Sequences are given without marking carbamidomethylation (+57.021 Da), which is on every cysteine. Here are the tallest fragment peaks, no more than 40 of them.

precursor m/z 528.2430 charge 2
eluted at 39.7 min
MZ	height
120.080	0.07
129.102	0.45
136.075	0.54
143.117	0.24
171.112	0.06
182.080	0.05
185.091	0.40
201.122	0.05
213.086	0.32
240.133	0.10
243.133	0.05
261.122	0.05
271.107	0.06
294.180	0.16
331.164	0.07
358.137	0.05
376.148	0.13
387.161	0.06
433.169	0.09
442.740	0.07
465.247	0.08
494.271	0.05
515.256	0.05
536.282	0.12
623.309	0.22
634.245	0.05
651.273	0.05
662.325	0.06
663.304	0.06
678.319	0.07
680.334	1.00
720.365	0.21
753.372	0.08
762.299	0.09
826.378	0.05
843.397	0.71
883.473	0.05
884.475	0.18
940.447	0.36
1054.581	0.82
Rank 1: DPYGSGGQKF
P(correct): 0.99
PTMs: none
Formula: C47H66N12O16
Calculated mass: 1054.4720 Da
Precursor error: -0.5 ppm
Bond coverage: 7 of 9
Precursor neutral mass: 1054.471 Da
Order not shown by the fragments: K9-F10
Peak labels: 120.08 -> Imm-F | 136.08 -> Imm-Y | 185.09 -> a2 | 213.09 -> b2 | 261.12 -> int. PY | 294.18 -> y2 | 358.14 -> b3-H2O | 376.15 -> b3 | 433.17 -> b4 | 536.28 -> y5 | 623.31 -> y6 | 634.25 -> b7 | 662.33 -> y7-H2O | 663.30 -> y7-NH3 | 680.33 -> y7 | 762.30 -> b8 | 826.38 -> y8-NH3 | 843.40 -> y8 | 940.45 -> y9

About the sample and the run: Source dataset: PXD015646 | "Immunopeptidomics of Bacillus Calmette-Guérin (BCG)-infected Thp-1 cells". Sample details: organism: Homo sapiens infected with Mycobacterium bovis BCG; strain: THP-1; material: macrophage-like cells (PMA-differentiated); treatment: infection with BCG-GFP; extract: HLA class I-bound peptides (W6/32 immunoprecipitation); fraction: pooled odd HPLC fractions. Measurement was carried out with no protease digestion. The instrument in this experiment was Orbitrap Fusion Lumos.